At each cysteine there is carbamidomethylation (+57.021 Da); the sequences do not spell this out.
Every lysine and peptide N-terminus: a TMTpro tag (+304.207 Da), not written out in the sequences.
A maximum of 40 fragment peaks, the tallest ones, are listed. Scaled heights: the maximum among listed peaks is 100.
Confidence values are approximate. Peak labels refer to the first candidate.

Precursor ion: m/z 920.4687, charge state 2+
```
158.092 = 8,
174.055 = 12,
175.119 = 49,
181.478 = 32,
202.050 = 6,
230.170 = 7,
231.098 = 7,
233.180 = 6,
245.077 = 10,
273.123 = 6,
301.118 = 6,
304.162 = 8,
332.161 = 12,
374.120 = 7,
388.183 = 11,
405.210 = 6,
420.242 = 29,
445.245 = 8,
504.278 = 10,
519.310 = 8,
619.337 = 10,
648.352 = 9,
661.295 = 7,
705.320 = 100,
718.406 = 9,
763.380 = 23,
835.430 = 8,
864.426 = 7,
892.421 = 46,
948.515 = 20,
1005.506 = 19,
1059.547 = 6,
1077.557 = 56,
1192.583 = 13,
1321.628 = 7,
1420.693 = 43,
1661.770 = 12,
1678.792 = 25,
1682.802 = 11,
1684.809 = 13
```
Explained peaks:
m/z 175.119: y1
m/z 304.162: y2
m/z 405.210: y3
m/z 504.278: y4
m/z 835.430: y6
m/z 948.515: y7
m/z 1077.557: y8
m/z 1192.583: y9
m/z 1321.628: y10
m/z 1420.693: y11
m/z 420.242: b1
m/z 519.310: b2
m/z 648.352: b3
m/z 763.380: b4
m/z 892.421: b5
m/z 1005.506: b6
m/z 158.092: y1-NH3
m/z 388.183: y3-NH3
m/z 705.320: y5-NH3
m/z 1059.547: y8-H2O
m/z 864.426: a5
m/z 231.098: internal-TE
m/z 245.077: internal-ED
m/z 332.161: internal-LW(diox)
m/z 374.120: internal-EDE
m/z 445.245: internal-ILW(diox)
Best candidate: DVEDEILW(diox)VTER (0.90)
Mods: dioxidation on W8 | Chemical formula: C74[13C]7H127N17[15N]2O29 | Error: +0.3 ppm | Cleavages seen: 10 of 11 | Neutral mass: 1838.923 Da | Stretches of unproven order: L7-W8

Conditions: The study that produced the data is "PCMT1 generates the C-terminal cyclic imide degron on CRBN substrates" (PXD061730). The study's record names Homo sapiens and Mus musculus. Conditions of this sample: run type: fraction series; material: hippocampus; tmt channels: wild type and Crbn knockout mice (4 each); fraction: 10. Proteins were digested with trypsin. Spectra were recorded on Orbitrap Eclipse using HCD fragmentation.